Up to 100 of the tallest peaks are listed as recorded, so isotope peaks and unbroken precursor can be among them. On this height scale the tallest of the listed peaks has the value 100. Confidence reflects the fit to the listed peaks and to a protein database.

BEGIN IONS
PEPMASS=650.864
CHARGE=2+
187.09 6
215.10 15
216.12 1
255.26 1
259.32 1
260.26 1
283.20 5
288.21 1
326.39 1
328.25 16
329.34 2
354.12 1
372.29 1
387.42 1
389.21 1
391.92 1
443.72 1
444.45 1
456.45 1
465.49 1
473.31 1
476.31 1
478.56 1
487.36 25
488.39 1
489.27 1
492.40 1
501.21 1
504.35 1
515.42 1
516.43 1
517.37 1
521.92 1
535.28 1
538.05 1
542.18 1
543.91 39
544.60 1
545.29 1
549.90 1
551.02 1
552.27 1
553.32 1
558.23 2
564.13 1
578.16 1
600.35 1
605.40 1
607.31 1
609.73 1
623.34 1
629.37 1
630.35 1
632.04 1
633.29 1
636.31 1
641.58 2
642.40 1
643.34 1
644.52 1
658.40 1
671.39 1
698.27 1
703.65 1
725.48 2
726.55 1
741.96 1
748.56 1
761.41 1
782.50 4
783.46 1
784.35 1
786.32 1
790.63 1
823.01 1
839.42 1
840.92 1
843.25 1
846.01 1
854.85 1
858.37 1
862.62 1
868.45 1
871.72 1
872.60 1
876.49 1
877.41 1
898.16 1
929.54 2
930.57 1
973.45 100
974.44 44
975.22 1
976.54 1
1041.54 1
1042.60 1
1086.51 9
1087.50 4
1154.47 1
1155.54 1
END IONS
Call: TLIPDMIQELK
ID confidence: confident
Elemental formula: C58H101N13O18S | Calculated monoisotopic mass: 1299.7108 Da | Matched intensity: 77% | Residues the ladder does not order: T1-L2, P4-K11
Marked peaks: 973.45 -> y8 | 487.36 -> y8^2+ | 1086.51 -> y9 +I | 543.91 -> y9^2+ | 215.10 -> b2 +TL | 328.25 -> b3 +I | 187.09 -> a2 | 974.44 -> y8 13C | 1087.50 -> y9 13C

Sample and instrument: The material is from Magallana gigas. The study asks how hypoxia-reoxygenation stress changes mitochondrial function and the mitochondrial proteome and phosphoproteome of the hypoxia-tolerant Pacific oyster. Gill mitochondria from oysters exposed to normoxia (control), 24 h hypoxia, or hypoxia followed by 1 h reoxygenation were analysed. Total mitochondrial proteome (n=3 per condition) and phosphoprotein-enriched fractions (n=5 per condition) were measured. Sample details: material: gill mitochondria; extract: phosphoprotein-enriched mitochondrial proteins. The protease used was trypsin. MS2 resolution: low (0.5 m/z tolerance).